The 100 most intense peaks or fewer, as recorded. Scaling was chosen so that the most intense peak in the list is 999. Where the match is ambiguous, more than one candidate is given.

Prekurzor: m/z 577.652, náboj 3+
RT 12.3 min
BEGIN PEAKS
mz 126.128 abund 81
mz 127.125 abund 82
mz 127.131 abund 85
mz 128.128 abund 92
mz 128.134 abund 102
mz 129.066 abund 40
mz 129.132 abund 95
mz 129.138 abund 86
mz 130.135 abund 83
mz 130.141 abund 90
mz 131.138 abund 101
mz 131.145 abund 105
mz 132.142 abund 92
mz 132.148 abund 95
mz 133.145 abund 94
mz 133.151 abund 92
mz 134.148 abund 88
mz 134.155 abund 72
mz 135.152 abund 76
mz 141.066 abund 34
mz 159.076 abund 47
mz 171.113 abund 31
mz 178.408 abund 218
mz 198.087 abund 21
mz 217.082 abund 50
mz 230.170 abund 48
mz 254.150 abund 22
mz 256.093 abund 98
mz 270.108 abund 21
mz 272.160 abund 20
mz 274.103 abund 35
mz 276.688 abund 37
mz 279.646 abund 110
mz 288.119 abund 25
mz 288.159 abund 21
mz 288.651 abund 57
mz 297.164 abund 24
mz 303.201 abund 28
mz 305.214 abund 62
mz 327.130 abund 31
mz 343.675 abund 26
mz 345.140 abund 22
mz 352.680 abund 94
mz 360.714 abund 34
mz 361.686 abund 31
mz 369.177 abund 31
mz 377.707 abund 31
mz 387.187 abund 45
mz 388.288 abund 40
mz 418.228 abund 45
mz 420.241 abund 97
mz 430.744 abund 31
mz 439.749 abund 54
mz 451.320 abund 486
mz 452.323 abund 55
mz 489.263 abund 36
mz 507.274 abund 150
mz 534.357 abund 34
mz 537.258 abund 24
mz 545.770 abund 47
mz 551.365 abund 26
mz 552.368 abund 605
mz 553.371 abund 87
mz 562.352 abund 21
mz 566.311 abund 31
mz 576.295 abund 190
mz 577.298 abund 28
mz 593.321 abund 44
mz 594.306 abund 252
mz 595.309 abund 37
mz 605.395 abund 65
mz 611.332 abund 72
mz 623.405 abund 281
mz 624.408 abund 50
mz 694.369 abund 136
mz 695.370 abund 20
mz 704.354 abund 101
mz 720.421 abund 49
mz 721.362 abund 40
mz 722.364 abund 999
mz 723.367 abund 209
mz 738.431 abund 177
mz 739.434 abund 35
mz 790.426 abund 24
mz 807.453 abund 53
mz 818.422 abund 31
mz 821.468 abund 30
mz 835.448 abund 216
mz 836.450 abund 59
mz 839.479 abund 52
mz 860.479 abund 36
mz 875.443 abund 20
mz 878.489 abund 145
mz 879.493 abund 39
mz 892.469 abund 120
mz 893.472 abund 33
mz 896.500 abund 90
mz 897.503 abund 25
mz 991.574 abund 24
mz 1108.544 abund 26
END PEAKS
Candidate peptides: {"(tmtpro)-DSSQLGTDATK(tmtpro)": "99%"}
Bond coverage: 10 of 10; Taxon: Homo sapiens; Observed mass: 1729.934 Da; Order not shown by the fragments: none
Explained peaks: reporter ion = 126.13, reporter ion = 127.13, reporter ion = 127.13, reporter ion = 128.13, reporter ion = 128.13, reporter ion = 129.13, reporter ion = 129.14, reporter ion = 130.14, reporter ion = 130.14, reporter ion = 131.14, reporter ion = 131.15, reporter ion = 132.14, reporter ion = 132.15, reporter ion = 133.15, reporter ion = 133.15, reporter ion = 134.15, reporter ion = 134.16, reporter ion = 135.15, int GT-18 = 141.07, int GT = 159.08, int LG = 171.11, int TD = 217.08, int LGT-18 = 254.15, int GTD-18 = 256.09, int TDA-18 = 270.11, int LGT = 272.16, int GTD = 274.10, y2^2+ = 276.69, int TDA = 288.12, y3-18^2+ = 303.20, intact tag = 305.21, int GTDA = 345.14, y4-18^2+ = 360.71, int LGTD = 387.19, b1 = 420.24, y6-18^2+ = 439.75, y1 = 451.32, y1 iso1 = 452.32, b2-18 = 489.26, b2 = 507.27, y2-18 = 534.36, y2 = 552.37, y2 iso1 = 553.37, a3 = 566.31, b3 = 594.31, b3 iso1 = 595.31, y3-18 = 605.40, y3 = 623.41, y3 iso1 = 624.41, a4 = 694.37, a4 iso1 = 695.37, b4-18 = 704.35, y4-18 = 720.42, b4 = 722.36, b4 iso1 = 723.37, y4 = 738.43, y4 iso1 = 739.43, a5 = 807.45, b5-17 = 818.42, y5-18 = 821.47, b5 = 835.45, b5 iso1 = 836.45, y5 = 839.48, b6-17 = 875.44, y6-18 = 878.49, y6-18 iso1 = 879.49, b6 = 892.47, b6 iso1 = 893.47, y6 = 896.50, y6 iso1 = 897.50, y7-18 = 991.57, b8 = 1108.54

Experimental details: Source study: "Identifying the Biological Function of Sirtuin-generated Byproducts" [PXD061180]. The sample originates from Homo sapiens. Recorded for this sample: strain: HCT116; material: cell lysate; extract: soluble fraction after 48-58 °C heat gradient; multiplexed treatments: water control, O-acetyl-ADP-ribose, ADP-ribose, nicotinamide, NAD, AMP (1 mM each). Digestion: trypsin. Spectra from Orbitrap Fusion Lumos, fragmentation method HCD.